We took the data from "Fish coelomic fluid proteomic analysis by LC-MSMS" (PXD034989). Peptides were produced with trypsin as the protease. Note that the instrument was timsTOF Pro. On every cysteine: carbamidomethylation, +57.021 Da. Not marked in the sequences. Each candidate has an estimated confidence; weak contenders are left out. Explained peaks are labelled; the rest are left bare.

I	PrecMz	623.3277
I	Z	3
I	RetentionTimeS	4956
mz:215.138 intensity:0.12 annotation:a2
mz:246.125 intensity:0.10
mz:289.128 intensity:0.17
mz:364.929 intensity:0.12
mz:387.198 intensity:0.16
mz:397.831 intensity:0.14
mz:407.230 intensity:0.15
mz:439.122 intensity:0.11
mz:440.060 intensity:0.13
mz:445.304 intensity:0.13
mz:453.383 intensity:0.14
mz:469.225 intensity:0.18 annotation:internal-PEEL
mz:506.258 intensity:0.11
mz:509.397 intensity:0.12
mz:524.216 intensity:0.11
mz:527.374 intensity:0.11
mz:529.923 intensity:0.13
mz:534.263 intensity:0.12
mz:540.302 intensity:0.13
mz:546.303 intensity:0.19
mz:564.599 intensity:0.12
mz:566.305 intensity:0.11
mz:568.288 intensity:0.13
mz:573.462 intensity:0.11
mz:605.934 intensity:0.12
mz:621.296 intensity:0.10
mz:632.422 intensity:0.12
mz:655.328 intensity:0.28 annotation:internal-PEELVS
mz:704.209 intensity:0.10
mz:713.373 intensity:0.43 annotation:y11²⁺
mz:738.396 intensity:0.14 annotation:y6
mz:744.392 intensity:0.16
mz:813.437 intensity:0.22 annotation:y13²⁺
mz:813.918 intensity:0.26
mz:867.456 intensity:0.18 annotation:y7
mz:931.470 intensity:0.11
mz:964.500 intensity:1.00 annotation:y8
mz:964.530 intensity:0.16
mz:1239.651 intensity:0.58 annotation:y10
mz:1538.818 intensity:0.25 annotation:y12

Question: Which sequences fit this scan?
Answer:
- EISLWFKPEELVSYK (99%)

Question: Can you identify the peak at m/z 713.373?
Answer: The signal at m/z 713.373 is annotated y11²⁺: the last 11 residues (WFKPEELVSYK), charge 2+.